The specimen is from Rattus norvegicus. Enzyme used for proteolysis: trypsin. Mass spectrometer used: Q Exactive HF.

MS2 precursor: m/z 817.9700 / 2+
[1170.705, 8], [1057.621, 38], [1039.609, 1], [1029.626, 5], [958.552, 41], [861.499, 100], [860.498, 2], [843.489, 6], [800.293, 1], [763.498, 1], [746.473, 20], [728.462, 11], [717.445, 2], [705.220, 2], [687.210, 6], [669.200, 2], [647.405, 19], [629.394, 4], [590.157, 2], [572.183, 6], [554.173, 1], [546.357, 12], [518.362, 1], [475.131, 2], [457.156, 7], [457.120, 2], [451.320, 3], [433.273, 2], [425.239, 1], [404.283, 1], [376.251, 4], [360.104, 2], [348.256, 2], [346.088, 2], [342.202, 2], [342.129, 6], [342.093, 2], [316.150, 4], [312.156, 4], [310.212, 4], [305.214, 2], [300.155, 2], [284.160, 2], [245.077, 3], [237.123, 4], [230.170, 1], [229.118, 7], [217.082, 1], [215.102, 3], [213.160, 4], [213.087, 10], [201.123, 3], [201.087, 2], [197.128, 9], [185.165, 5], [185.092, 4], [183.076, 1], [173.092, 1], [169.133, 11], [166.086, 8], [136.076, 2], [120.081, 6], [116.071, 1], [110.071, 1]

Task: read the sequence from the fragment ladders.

For precursor m/z 817.9700 and charge 2+: neutral mass 1633.925 Da.

Series: b; read from: N-terminus; start: a proton (1.007):
b1 376.251: +375.244 = A with the terminal +304.21
b2 433.273: +57.022 = G
b3 546.357: +113.084 = L/I
b4 647.405: +101.048 = T
b5 746.473: +99.068 = V
b6 861.499: +115.026 = D
b7 958.552: +97.053 = P
b8 1057.621: +99.069 = V
b9 1170.705: +113.084 = L/I
From the last b ion up to MH+ less water: 446.22 = an unread stretch

Combined: (tmtpro)-AGLTVDPVL(446.22 Da). These steps give only the mass of each gap. L stands for leucine or isoleucine, which have the same mass.

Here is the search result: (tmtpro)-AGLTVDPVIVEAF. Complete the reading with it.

Gap 446.22 -> VEAF (446.217)
Whole peptide: calculated 1633.925 Da, measured 1633.925.

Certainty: 99%
Ions assigned: b6 = 861.499, b7 = 958.552, b8 = 1057.621, b5 = 746.473, b4 = 647.405, b3 = 546.357, int PV-CO = 169.133, b5-H2O = 728.462, int DP = 213.087, int PV = 197.128, b9 = 1170.705, y1 = 166.086, int VE = 229.118, imm(F) = 120.081, b6-H2O = 843.489, a8 = 1029.626, int VI-CO = 185.165, int PVI = 310.212, int DP-CO = 185.092, int VDP = 312.156, int VI = 213.160, b4-H2O = 629.394, int TVD = 316.150, y2 = 237.123, b1 = 376.251, int TV = 201.123, int VD = 215.102, a1 = 348.256, int VEA = 300.155, cleaved tag = 305.214, b2 = 433.273, int IVE = 342.202, int EA = 201.087, int EA-CO = 173.092, a3 = 518.362, int EA-H2O = 183.076, b8-H2O = 1039.609, int DPVI = 425.239